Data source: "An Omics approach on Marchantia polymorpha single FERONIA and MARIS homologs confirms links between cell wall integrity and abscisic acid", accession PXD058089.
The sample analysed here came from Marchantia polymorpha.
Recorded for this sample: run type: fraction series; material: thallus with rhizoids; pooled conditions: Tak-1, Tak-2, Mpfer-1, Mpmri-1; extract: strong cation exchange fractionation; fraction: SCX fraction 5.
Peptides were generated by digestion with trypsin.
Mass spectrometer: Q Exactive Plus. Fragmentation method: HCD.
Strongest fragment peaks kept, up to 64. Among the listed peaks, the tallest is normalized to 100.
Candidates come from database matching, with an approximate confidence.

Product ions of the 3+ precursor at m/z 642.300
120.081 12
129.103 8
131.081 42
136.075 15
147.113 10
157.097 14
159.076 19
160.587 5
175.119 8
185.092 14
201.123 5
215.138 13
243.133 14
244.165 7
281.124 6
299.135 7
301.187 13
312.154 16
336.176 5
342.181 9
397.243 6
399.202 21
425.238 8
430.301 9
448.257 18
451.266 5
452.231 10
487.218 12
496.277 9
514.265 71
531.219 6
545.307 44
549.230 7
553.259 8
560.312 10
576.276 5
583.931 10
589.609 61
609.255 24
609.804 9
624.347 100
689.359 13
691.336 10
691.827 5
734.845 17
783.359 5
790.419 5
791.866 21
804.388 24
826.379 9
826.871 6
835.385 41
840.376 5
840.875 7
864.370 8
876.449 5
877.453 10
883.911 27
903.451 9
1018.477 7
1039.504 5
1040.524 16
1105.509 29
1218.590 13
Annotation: y1 147.113, y4 560.312, y5 689.359, y6 804.388, y7 903.451, y7++ 452.231, y8 1018.477, y9 1105.509, y9++ 553.259, y10 1218.590, y10++ 609.804, y11++ 691.336, y12++ 734.845, y13++ 791.866, y14++ 835.385, y15++ 883.911, y15+++ 589.609, b2 159.076, y1-H2O 129.103, y5-H2O++ 336.176, y13-NH3++ 783.359, y14-H2O++ 826.379, y14-NH3++ 826.871, a2 131.081, internal-PSN-H2O 281.124, internal-PSN 299.135, internal-PSNSY 549.230, imm. Y 136.075
Best match: SAPSNSYISDVDEQREK
Conf.: high
PTMs: none | Formula: C79H125N23O33 | Monoisotopic mass: 1923.8810 Da | Matched intensity: 45% | Cleavages seen: 13 of 16 | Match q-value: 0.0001 | Order not fixed by the main ion series: S1-A2, Q14-E16